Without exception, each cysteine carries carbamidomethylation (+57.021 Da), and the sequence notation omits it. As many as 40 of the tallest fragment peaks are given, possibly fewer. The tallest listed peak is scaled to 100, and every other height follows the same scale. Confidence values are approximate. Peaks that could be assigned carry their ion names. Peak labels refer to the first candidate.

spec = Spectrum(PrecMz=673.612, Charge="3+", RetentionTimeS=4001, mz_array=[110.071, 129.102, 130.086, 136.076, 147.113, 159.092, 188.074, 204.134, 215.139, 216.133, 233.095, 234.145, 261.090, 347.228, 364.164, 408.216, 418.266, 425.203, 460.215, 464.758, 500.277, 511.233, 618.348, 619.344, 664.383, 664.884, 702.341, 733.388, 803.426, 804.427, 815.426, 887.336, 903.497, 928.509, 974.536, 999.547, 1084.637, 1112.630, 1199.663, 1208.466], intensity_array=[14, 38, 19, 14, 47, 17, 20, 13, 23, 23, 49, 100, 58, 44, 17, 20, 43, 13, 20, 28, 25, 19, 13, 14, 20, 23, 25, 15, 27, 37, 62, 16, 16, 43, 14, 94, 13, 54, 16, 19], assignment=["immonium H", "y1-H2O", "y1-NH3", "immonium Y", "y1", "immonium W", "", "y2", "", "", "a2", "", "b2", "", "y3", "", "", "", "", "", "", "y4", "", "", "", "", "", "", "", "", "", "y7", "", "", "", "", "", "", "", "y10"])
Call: MEVWQHGTYTCDFCGK
Confidence: probable
Alternative assignments: none found
Mods: only the fixed ones; Chemical formula: C87H123N23O27S3; Theoretical neutral mass: 2017.8121 Da; Backbone bonds with an ion: 7 of 15; Protein match: 60s ribosomal protein l37a (A0A0F7SRP7); Precursor neutral mass: 2017.814 Da; Order taken from the database: M1-E2, V3-H6, G7-Y9, T10-D12
Probable second peptide in the scan: TRSDIELIALSK/2 at m/z 673.39, with 234.145 (y2), 347.228 (y3), 418.266 (y4), 460.215 (b4), 702.341 (b6), 815.426 (b7), 928.509 (b8), 999.547 (b9), 1112.630 (b10), 1199.663 (b11)

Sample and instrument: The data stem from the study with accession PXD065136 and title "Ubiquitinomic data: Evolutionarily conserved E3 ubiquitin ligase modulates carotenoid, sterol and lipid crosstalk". The sample was obtained from Phaffia rhodozyma. Conditions of this sample: strain: CBS 6938; material: cells; time: 12 h culture; extract: K-ε-GG ubiquitin remnant peptide enrichment. The peptides come from proteins digested with trypsin. Note that the data were acquired on Q Exactive HF-X with HCD fragmentation.